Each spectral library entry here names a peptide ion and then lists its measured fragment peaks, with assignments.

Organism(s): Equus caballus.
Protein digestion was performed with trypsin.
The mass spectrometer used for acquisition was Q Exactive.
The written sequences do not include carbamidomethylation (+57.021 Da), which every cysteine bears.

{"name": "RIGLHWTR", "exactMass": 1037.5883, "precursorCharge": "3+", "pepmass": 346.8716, "peakList": [[110.072, 100, "imm. H"], [412.304, 35, "a(4)"], [462.247, 24, "y(3)"], [175.120, 23, "y(1)"], [159.092, 23, "imm. W"], [440.299, 16, "b(4)"], [327.215, 14, "b(3)"], [120.081, 12], [276.168, 11, "y(2)"], [132.081, 8], [130.066, 7], [112.088, 7, "imm. R-NH3"], [170.061, 6], [136.076, 6], [433.261, 6], [158.093, 5, "y(1)-NH3"], [225.172, 5], [187.087, 5], [300.157, 5, "y(4)++"], [395.278, 5], [432.258, 5], [259.141, 4, "y(2)-NH3"], [116.071, 4], [157.109, 4, "y(1)-H2O"], [338.184, 4], [183.150, 3], [599.307, 3, "y(4)"], [301.131, 3], [549.364, 3, "a(5)"], [299.220, 3, "a(3)"], [229.130, 2], [129.103, 2], [577.357, 2, "b(5)"], [230.129, 2], [428.194, 2], [595.300, 2], [143.118, 2, "int IG-CO"], [324.147, 2, "int HW"], [445.219, 2, "y(3)-NH3"], [115.087, 2], [270.194, 2, "b(2)"], [242.198, 2, "a(2)"], [144.077, 2], [524.264, 2], [187.109, 2], [310.189, 2, "b(3)-NH3"], [296.152, 2, "int HW-CO"], [159.113, 2], [444.237, 2, "y(3)-H2O"], [423.273, 2, "b(4)-NH3"], [275.186, 2], [288.135, 1, "int WT"], [383.184, 1], [253.167, 1, "b(2)-NH3"], [111.069, 1], [147.113, 1], [100.051, 1], [130.087, 1], [610.407, 1], [130.098, 1], [103.055, 1], [418.221, 1], [171.113, 1, "int IG"]]}
How sure: 0.99

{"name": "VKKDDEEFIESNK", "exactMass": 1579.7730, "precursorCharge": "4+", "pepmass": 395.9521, "peakList": [[120.081, 100, "imm. F"], [129.103, 75, "y(1)-H2O"], [102.056, 30, "imm. E"], [459.221, 23, "y(4)-H2O"], [226.119, 22], [348.189, 21, "y(3)"], [147.113, 20, "y(1)"], [477.232, 18, "y(4)"], [223.108, 17], [130.087, 15, "y(1)-NH3"], [678.343, 12], [261.156, 11, "y(2)"], [591.311, 11], [244.130, 10, "y(2)-NH3"], [209.093, 9], [492.242, 8], [103.055, 8], [844.407, 8, "b(7)"], [482.244, 7], [892.407, 7], [173.129, 6], [745.339, 6], [175.119, 5], [201.124, 5], [422.708, 5, "b(7)++"], [136.076, 5], [159.113, 5], [141.103, 5], [408.710, 4], [428.288, 4], [363.199, 4], [313.152, 4], [617.244, 4], [542.332, 4], [185.165, 4], [199.072, 3, "int ES-H2O"], [171.077, 3], [764.312, 3], [217.083, 3, "int ES"], [129.066, 3], [221.601, 3], [231.113, 3], [331.161, 3, "b(8)+++"], [169.098, 3], [232.111, 3], [441.211, 3], [130.051, 3], [181.061, 3], [259.094, 3, "int EE"], [359.156, 3, "int KDD"], [496.241, 3, "b(8)++"], [773.428, 3], [586.322, 3, "b(5)"], [212.595, 3], [874.397, 3], [110.072, 3], [195.113, 3], [473.239, 3], [295.140, 3], [727.327, 3], [473.732, 3], [212.103, 2], [991.475, 2, "b(8)"], [442.192, 2]]}
How sure: 0.99